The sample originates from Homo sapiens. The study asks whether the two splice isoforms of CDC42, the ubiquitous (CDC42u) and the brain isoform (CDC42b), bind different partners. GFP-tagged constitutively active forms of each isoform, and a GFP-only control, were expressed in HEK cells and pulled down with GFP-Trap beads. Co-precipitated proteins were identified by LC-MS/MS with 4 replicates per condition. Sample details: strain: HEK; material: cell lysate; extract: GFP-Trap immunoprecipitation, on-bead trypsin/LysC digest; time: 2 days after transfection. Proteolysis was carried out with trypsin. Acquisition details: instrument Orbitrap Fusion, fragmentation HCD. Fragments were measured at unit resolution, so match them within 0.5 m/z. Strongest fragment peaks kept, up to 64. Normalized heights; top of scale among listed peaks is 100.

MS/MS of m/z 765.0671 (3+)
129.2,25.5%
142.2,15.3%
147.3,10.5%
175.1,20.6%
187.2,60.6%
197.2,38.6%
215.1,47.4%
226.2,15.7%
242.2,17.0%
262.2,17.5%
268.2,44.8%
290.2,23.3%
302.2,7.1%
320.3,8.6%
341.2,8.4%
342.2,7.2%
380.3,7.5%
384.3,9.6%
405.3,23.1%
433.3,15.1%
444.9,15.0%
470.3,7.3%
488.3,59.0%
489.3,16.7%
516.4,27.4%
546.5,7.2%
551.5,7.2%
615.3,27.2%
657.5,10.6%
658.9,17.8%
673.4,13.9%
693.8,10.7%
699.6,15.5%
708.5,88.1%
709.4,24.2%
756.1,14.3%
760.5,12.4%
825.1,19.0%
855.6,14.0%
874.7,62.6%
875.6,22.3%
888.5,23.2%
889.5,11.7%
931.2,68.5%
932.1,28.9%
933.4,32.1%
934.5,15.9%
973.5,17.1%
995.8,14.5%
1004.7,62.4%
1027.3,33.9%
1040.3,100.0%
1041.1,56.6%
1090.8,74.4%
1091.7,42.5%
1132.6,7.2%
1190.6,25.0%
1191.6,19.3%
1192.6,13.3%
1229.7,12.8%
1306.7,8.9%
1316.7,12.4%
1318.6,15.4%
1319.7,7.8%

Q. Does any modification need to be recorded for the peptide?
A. None to report.

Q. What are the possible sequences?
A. ITAFIVERDFGGVTNGKPEDK, high

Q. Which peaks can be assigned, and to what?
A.
129.2	y1-18
147.3	y1
187.2	a2
197.2	b2-18
215.1	b2
262.2	y2
268.2	b3-18
405.3	a4
433.3	b4
444.9	y8^2+
470.3	y4-18
488.3	y4
489.3	y4 M+1
546.5	b5
551.5	y11^2+
673.4	y6
760.5	y14^2+
825.1	y15^2+
874.7	y16^2+
888.5	y8
889.5	y8 M+1
931.2	y17^2+
995.8	y18-18^2+
1004.7	y18^2+
1040.3	y19^2+
1090.8	y20^2+
1306.7	b12

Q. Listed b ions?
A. b2, b4, b5 and b12.

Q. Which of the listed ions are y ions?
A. y1, y2, y4, y6, y8, y11, y14, y15, y16, y17, y18, y19 and y20.

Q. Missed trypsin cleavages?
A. 1; cleavage was missed after R8.

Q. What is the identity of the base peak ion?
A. The peak at m/z 1040.3 belongs to y19^2+, i.e. the last 19 residues (AFIVERDFGGVTNGKPEDK), charge 2+.